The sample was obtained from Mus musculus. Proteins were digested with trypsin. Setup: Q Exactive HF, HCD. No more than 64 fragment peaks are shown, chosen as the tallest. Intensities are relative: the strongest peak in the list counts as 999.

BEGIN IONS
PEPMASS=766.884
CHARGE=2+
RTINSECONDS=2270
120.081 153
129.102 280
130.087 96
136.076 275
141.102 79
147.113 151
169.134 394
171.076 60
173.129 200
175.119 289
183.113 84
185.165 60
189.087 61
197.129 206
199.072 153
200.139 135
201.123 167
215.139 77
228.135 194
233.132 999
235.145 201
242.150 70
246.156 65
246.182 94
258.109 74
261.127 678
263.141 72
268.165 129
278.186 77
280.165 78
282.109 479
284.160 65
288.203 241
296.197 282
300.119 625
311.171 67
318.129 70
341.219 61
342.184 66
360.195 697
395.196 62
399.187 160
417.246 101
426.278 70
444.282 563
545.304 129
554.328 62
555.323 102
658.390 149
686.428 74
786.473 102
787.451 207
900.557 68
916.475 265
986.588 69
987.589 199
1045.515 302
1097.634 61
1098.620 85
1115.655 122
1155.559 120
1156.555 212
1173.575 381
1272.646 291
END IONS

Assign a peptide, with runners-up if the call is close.
M(+15.99)LVQEEELQEIR 0.99

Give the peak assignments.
{"175.12": "y1", "288.20": "y2", "417.25": "y3", "545.30": "y4", "658.39": "y5", "916.48": "y7", "1045.52": "y8", "1173.58": "y9", "1272.65": "y10", "261.13": "b2", "360.20": "b3", "1155.56": "y9-H2O", "1156.56": "y9-NH3", "197.13": "b2-CH4SO", "296.20": "b3-CH4SO", "342.18": "b3-H2O", "233.13": "a2", "200.14": "int VQ-CO", "228.14": "int VQ", "242.15": "int LQ", "258.11": "int QE", "341.22": "int LVQ"}

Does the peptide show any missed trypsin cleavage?
No missed cleavages.

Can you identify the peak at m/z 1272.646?
The peak at m/z 1272.646 comes from y10, that is, the last 10 residues (VQEEELQEIR), charge 1+.